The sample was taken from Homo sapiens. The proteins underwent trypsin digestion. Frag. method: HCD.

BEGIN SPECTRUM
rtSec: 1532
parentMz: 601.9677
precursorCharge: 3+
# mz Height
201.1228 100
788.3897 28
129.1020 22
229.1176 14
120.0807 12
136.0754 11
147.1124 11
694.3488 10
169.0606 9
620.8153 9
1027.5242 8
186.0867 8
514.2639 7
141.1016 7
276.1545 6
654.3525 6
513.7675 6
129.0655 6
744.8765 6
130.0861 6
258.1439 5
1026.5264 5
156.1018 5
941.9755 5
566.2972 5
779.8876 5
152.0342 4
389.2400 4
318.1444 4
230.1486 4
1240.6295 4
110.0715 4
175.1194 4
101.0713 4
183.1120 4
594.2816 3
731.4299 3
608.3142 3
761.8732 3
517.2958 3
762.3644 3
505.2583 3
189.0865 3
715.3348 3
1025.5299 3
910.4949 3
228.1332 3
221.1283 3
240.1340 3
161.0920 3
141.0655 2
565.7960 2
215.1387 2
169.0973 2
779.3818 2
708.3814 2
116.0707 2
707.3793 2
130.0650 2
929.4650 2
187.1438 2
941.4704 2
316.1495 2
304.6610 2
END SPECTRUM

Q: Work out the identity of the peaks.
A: 101.07 is Q immonium, 110.07 is H immonium, 120.08 is F immonium, 129.10 is y1-H2O+, 130.09 is y1-NH3+, 147.11 is y1+, 161.09 is int. ST-CO, 189.09 is int. ST, 201.12 is a2+, 229.12 is b2+, 258.14 is y2-H2O+, 276.15 is y2+, 316.15 is b3+, 389.24 is y3+, 517.30 is y4+, 620.82 is y10++, 654.35 is y5+, 694.35 is y11++, 744.88 is y12++, 779.38 is y13-H2O++, 788.39 is y13++, 1025.53 is y8+, 1240.63 is y10+

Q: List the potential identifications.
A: DISTFSQDQKHQIEK
Estimated probability: 0.99
Next best: none close

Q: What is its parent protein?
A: Fibrous sheath-interacting protein 2 (FSIP2, Q5CZC0), residues 1090 to 1104.

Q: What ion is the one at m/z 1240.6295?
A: The m/z 1240.6295 peak is y10+, meaning the last 10 residues (SQDQKHQIEK), charge 1+.

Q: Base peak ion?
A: Identity of m/z 201.1228: a2+ - the first 2 residues (DI), charge 1+, minus CO.